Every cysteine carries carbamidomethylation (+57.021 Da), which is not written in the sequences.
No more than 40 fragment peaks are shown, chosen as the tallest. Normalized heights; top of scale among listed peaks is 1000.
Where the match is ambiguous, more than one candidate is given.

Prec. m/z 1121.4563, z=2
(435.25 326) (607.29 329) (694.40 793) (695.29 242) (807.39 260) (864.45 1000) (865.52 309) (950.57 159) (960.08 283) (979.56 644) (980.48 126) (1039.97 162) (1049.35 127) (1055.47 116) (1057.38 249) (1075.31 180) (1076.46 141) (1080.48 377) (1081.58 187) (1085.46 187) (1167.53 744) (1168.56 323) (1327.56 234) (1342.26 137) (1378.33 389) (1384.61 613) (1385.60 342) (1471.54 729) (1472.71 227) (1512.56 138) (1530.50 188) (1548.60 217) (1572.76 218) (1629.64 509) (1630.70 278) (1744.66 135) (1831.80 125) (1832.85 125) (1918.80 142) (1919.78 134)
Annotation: 435.25: y3 +FLR, 607.29: y5 +GD, 694.40: y6 +S, 807.39: y7 +L, 864.45: y8 +G, 979.56: y9 +D, 1080.48: y10 +T, 1167.53: y11 +S, 1327.56: y12 +C, 1384.61: y13 +G, 1471.54: y14 +S, 1572.76: y15 +T, 1629.64: y16 +G, 1744.66: y17 +D, 1831.80: y18 +S, 1918.80: y19 +S, 960.08: y19^2+, 1039.97: y20^2+ +C, 1075.31: b10, 1378.33: b13 +STD, 1548.60: b15 +GL, 1057.38: b10-H2O, 1530.50: b15-H2O, 695.29: y6 isotope, 865.52: y8 isotope, 980.48: y9 isotope, 1076.46: b10 isotope, 1081.58: y10 isotope, 1168.56: y11 isotope, 1385.60: y13 isotope, 1472.71: y14 isotope, 1630.70: y16 isotope, 1832.85: y18 isotope, 1919.78: y19 isotope
Likeliest peptide: YCSSDGTSGCSTDGLSGDFLR
Confidence: 99%
Calculated monoisotopic mass: 2240.8950 Da
Mass error: +1.3 ppm
Intensity explained: 93%
Backbone bonds with an ion: 17 of 20
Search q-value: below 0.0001
Residues whose order the peaks leave open: G17-D18, F19-R21

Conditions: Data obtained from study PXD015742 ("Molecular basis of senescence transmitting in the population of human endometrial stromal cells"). Organism: Homo sapiens. Recorded for this sample: strain: endometrial stromal cells from menstrual blood; material: conditioned medium (secretome); treatment: sublethal H2O2 oxidative stress (senescent); time: 7 days after oxidative stress; medium: serum-free DMEM/F12, 16 h conditioning. Proteins were proteolysed with trypsin. Mass spectrometer used: LTQ Orbitrap Velos. The fragment scans are low resolution (about ±0.5 m/z).